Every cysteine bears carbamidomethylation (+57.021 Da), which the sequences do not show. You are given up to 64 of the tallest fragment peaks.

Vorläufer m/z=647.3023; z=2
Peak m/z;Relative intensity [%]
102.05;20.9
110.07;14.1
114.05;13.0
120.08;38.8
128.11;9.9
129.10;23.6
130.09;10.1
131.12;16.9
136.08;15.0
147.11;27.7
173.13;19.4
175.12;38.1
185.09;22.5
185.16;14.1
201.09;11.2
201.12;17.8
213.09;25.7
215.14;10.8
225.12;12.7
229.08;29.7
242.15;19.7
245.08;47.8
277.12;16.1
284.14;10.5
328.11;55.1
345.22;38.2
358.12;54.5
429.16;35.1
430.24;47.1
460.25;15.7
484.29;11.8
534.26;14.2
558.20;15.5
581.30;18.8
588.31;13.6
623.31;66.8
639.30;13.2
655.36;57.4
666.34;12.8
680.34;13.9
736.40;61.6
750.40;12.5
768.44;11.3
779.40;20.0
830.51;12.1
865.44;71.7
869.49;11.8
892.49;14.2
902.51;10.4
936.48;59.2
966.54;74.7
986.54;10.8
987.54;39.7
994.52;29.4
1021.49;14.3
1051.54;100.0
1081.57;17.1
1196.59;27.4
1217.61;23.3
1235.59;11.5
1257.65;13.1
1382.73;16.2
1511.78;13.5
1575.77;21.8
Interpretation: [Acetyl]-ADEAEIYDGIR
Confidence: firm
Mods: acetylation on the N-terminus
Precursor mass error: +1.2 ppm
Bonds covered: 9 of 10
Neutral mass: 1292.590 Da
Matched peaks:
mz,ion
865.44,y7
623.31,y5
736.40,y6
936.48,y8
358.12,b3
345.22,y3
175.12,y1
429.16,b4
229.08,b2
102.05,imm E
460.25,y4
558.20,b5
136.08,imm Y
114.05,b1
201.09,a2

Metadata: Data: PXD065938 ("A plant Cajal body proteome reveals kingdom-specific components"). This one is from Nicotiana benthamiana. Sample conditions: material: leaf nuclear fractions and isolated Cajal bodies; extract: fluorescence-activated sorted nuclei and particles, crosslink reversed; method: label-free, Orbitrap Exploris 480, top20 HCD; pooled peak list. Protein cleavage by trypsin. Fragment m/z values are singly charged equivalents where a charge could be assigned, and as recorded otherwise.